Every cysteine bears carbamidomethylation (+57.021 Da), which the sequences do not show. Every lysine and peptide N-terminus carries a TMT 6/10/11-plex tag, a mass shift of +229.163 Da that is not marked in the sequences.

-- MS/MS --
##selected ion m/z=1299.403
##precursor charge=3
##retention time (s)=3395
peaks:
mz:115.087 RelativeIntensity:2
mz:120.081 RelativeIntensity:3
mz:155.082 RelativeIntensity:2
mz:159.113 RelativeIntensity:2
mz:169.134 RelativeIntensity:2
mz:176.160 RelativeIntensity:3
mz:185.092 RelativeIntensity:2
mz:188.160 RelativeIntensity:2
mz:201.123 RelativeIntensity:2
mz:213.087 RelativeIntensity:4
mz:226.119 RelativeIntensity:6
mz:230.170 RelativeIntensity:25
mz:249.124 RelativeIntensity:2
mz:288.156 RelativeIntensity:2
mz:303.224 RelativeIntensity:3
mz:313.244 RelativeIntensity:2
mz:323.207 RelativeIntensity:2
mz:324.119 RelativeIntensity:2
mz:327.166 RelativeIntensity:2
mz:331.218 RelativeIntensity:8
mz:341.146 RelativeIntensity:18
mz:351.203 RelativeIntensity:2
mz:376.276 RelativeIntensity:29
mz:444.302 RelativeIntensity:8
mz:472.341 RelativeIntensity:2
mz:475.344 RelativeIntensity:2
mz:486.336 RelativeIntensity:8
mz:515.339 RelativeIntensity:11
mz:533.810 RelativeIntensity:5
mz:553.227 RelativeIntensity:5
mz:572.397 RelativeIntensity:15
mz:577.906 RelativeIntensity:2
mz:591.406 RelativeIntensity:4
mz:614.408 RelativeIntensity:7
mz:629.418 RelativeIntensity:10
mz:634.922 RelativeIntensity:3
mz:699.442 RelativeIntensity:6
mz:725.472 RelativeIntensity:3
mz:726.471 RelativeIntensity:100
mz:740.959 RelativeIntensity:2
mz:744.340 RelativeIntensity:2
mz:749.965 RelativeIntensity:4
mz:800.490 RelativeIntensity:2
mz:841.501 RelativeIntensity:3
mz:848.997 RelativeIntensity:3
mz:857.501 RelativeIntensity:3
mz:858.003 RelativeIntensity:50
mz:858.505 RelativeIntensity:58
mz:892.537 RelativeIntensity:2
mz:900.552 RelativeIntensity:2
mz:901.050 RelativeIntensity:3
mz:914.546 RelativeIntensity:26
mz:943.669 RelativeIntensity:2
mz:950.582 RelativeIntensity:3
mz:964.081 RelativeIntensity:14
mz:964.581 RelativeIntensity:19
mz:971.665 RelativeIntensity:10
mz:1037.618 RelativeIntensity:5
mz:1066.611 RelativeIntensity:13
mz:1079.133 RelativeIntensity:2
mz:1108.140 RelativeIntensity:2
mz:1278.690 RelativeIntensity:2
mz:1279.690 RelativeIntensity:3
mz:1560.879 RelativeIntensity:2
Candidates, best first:
  TLAVKPLSETTDLVFTGVSVTPDPQDPGPVK (confidence 99%)
Elemental formula: C168[13C]12H294N37[15N]3O54; Monoisotopic mass: 3895.1803 Da; Backbone bonds with an ion: 22 of 30; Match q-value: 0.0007; Taxon: Mus musculus; Precursor neutral mass: 3895.187 Da; Order taken from the database: P6-L7, T16-T21, P22-D23, P24-Q25
Ion assignments:
120.08 → imm F
155.08 → int PG
185.09 → int PD-CO
201.12 → int LS
213.09 → int PD
226.12 → int PQ
230.17 → cleaved tag
249.12 → int FT
288.16 → int SVT
303.22 → a1
331.22 → b1
341.15 → int DPQ
351.20 → int PGPV
376.28 → y1
444.30 → b2
475.34 → y2
486.34 → b5++
515.34 → b3
533.81 → y8++
553.23 → int PDPQD
572.40 → y3
591.41 → b7++
614.41 → b4
629.42 → y4
634.92 → b8++
699.44 → b9++
726.47 → y5
740.96 → b10-H2O++
749.97 → b10++
800.49 → b11++
841.50 → y6
849.00 → b12-H2O++
858.00 → b12++
858.51 → b12++ isotope
914.55 → b13++
943.67 → a5
964.08 → b14++
964.58 → b14++ isotope
971.67 → b5
1037.62 → b15++
1066.61 → y8
1079.13 → b16-H2O++
1108.14 → b17-NH3++
1278.69 → y10
1279.69 → y10 isotope

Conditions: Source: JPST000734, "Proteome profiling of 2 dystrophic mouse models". Species of origin: Mus musculus. Conditions of this sample: strain: C57BL/6 background; material: tibialis anterior muscle; health: mixed: healthy and Duchenne muscular dystrophy models; time: 80 weeks of age; multiplexed genotypes: wild type, mdx, mdx52 (3 mice each); fraction: IEF fraction 31. Proteins were subjected to digestion with trypsin. The fragmentation method was HCD, and the measurements were made on Q Exactive.